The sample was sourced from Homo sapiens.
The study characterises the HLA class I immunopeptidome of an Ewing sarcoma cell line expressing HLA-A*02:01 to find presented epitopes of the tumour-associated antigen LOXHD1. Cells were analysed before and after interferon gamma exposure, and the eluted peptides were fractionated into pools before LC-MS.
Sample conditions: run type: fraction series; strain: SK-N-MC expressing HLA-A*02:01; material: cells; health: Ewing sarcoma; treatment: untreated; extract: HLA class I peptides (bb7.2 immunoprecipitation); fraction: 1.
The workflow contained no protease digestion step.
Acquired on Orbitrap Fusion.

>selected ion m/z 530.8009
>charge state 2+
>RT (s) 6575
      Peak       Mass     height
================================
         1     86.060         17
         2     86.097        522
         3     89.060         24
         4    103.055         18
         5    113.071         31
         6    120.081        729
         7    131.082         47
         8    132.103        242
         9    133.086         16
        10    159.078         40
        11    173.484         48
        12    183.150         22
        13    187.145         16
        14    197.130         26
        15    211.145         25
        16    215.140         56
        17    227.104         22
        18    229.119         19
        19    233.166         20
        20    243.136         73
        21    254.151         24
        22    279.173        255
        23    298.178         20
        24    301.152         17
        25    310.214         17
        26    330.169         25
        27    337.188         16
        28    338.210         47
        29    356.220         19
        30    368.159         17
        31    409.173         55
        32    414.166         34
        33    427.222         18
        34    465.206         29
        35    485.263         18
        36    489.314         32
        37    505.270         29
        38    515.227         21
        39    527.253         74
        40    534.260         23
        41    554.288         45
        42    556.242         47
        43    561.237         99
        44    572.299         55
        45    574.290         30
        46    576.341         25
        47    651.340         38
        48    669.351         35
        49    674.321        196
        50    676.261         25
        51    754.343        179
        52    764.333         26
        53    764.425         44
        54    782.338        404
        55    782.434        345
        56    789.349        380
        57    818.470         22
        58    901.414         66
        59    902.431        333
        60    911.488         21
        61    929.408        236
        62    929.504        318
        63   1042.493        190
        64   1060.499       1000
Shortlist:
1) EIIESPLFL (very high, 99%)
Elemental formula: C51H81N9O15 | Precursor mass error: +1.9 ppm | Matched intensity: 44% | Bond coverage: 7 of 8 | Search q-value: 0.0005 | Protein: COP9 signalosome complex subunit 6 (COPS6, Q7L5N1) | Protein's organism: Homo sapiens | Observed mass: 1059.587 Da
Annotated peaks: y1 (132.103); y2 (279.173); y4 (489.314); y5 (576.341); y7 (818.470); b2 (243.136); b3 (356.220); b4 (485.263); b5 (572.299); b6 (669.351); b7 (782.434); b8 (929.504); b3-18 (338.210); b5-18 (554.288); b6-18 (651.340); b7-18 (764.425); b8-18 (911.488); a2 (215.140); int(PL-28) (183.150); int(PL) (211.145); int(SPL) (298.178); int(IES) (330.169); int(IESP) (427.222); immonium L/I (86.097); immonium F (120.081)